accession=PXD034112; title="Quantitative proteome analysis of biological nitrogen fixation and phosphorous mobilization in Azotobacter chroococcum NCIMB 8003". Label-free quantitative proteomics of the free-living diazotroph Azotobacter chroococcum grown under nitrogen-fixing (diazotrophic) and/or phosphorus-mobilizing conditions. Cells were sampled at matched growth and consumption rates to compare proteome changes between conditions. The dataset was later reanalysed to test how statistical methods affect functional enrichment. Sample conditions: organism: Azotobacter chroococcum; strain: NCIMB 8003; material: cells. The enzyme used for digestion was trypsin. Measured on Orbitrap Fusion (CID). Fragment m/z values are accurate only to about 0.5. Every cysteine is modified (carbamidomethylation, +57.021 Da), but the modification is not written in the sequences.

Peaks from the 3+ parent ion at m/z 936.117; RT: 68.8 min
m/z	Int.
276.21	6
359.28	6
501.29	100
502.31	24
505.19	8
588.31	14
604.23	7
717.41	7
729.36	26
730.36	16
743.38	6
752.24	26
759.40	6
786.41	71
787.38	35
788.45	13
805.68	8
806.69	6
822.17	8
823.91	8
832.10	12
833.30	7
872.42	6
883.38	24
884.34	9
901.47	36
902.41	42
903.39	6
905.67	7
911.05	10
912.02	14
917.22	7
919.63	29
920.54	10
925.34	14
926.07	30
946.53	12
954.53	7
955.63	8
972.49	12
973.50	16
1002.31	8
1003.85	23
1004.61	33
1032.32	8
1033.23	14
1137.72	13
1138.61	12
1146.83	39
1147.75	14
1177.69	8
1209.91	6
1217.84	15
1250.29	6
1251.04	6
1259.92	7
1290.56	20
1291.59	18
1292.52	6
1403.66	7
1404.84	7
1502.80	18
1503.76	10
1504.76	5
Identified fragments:
717.41 → b6
359.28 → b6 2+
1002.31 → b9 +GEV
1290.56 → b12 +SSN
1502.80 → b14 +IV
752.24 → b14 2+
902.41 → b16 2+ +WD
1291.59 → b12 13C
1503.76 → b14 13C
Top candidate: SWRESAGEVSSNIVWDYGHCTIPR, probability 90%
Elemental formula: C122H180N36O39S
Calculated monoisotopic mass: 2805.2929 Da
Intensity explained: 15%
Bond coverage: 5 of 23
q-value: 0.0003
Precursor neutral mass: 2805.329 Da